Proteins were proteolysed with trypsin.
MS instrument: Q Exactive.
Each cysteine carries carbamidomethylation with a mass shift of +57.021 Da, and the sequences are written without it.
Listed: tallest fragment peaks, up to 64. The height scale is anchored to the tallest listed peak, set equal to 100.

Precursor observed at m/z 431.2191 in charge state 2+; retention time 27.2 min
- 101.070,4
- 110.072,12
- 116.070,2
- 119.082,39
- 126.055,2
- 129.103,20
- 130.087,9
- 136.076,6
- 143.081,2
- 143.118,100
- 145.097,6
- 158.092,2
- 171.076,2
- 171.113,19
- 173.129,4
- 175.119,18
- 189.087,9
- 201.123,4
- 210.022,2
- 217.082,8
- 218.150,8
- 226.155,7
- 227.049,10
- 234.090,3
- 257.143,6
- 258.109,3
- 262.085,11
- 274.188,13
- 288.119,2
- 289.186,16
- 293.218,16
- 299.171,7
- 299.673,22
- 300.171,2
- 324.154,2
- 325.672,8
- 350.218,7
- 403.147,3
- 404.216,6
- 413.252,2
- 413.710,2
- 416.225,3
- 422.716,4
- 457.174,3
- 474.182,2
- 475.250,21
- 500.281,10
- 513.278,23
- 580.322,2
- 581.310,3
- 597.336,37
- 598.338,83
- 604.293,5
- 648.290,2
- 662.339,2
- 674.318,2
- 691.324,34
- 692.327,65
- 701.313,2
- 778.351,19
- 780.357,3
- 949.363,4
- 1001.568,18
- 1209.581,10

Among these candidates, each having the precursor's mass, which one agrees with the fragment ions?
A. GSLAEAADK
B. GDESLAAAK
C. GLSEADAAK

Best fit: C
Matched b and y ion counts: 2 for A, 2 for B and 7 for C.

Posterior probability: 0.99
Marked peaks: 218.150 is y2 | 289.186 is y3 | 404.216 is y4 | 475.250 is y5 | 604.293 is y6 | 691.324 is y7 | 171.113 is b2 | 129.103 is y1-H2O | 130.087 is y1-NH3 | 201.123 is y2-NH3 | 143.118 is a2 | 258.109 is int ADA | 288.119 is int SEA | 403.147 is int SEAD